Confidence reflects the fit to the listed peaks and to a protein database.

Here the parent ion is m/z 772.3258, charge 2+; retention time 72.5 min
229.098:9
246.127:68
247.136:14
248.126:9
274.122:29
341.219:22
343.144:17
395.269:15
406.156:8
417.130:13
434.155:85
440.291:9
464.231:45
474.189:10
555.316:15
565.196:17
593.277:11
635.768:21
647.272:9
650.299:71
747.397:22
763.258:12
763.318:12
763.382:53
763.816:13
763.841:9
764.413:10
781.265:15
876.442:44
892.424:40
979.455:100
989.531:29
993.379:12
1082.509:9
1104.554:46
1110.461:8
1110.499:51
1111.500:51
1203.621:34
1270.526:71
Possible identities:
1. C(cam)LC(cam)MSELGEWMK	0.99
Monoisotopic mass: 1542.6339 Da; Bond coverage: 8 of 11; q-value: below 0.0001; Observed mass: 1542.637 Da; Order not fixed by the main ion series: C1-L2, W10-K12
Ion assignments: 464.231 [y3], 593.277 [y4], 650.299 [y5], 763.382 [y6], 892.424 [y7], 979.455 [y8], 1110.499 [y9], 1270.526 [y10], 635.768 [y10^2], 274.122 [b2], 434.155 [b3], 565.196 [b4], 781.265 [b6], 763.258 [b6-H2O], 246.127 [a2], 406.156 [a3], 763.318 [p-H2O^2], 763.816 [p-NH3^2], 1111.500 [y9+i]

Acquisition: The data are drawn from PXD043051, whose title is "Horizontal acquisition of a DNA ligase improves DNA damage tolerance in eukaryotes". The sample was sourced from Adineta vaga. Enzymatic digestion was performed using trypsin. Source instrument: timsTOF Pro.